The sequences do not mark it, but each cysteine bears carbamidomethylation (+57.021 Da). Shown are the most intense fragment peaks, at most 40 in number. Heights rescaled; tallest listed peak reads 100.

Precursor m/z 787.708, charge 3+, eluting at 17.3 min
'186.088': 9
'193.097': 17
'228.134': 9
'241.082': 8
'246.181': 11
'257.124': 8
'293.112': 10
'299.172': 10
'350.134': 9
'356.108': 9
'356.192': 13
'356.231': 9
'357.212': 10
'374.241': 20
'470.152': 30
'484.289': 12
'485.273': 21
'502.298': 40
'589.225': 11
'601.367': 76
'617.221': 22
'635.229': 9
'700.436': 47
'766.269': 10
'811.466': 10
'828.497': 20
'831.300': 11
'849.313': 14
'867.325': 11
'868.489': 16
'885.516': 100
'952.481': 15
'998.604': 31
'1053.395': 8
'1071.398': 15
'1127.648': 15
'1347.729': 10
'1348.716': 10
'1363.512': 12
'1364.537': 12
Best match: SATTLFGSGWNWATYNLDTQK
Estimated confidence: about even, 60%
Lower-ranked matches: none
Precursor neutral mass: 2360.102 Da
Fragment ions: none made

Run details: Cleaved with trypsin.